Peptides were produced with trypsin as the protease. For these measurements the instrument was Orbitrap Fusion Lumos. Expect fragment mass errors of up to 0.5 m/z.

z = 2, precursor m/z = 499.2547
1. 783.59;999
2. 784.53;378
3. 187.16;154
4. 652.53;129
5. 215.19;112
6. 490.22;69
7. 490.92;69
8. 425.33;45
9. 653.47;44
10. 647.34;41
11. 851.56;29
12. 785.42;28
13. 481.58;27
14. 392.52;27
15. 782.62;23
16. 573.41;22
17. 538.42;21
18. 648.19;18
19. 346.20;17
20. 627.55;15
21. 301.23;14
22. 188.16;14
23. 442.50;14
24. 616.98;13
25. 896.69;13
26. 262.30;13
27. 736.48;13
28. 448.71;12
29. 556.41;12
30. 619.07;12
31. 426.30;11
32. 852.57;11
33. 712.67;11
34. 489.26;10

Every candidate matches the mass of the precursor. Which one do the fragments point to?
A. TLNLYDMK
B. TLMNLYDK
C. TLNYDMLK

Answer B: TLMNLYDK. b and y ions with a match: 8 for A, 13 for B and 6 for C.

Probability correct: 99%
Assignments: 187.16 (a2) | 215.19 (b2) | 392.52 (y6++) | 425.33 (y3) | 426.30 (y3 iso1) | 538.42 (y4) | 573.41 (b5) | 652.53 (y5) | 653.47 (y5 iso1) | 783.59 (y6) | 784.53 (y6 iso1) | 851.56 (b7) | 852.57 (b7 iso1)